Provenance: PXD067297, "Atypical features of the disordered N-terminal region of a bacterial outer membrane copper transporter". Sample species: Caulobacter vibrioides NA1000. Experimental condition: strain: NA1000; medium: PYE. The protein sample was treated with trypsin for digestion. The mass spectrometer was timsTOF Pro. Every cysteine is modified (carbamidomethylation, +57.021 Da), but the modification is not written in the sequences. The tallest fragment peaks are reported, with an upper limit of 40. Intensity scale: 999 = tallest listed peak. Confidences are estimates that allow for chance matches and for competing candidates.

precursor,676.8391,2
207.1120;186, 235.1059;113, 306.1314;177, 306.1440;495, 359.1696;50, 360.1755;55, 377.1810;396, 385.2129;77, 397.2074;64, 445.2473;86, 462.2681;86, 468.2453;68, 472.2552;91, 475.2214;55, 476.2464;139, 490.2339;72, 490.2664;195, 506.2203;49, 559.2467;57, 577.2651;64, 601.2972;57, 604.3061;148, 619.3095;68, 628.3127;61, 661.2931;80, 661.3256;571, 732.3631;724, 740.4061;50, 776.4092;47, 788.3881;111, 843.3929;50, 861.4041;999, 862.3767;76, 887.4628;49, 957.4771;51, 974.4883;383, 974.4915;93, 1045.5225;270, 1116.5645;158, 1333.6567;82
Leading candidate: AGIM(ox)TSFSPAAQR
Confidence: 60%
Not ruled out: GGVYINSPLM(ox)ER via the M+1 peak, 25%
Marked peaks for the first candidate: 445.25 -> y4, 490.23 -> b5, 577.27 -> b6, 559.25 -> b6-H2O, 776.41 -> y7
Likely also present: SFAAIEAGQAETR [z=2] - 235.11 -> b2, 306.14 -> b3, 377.18 -> b4, 476.25 -> y4, 490.27 -> b5, 604.31 -> y5, 619.31 -> b6, 661.33 -> y6, 732.36 -> y7, 861.40 -> y8, 974.49 -> y9, 1045.52 -> y10, 1116.56 -> y11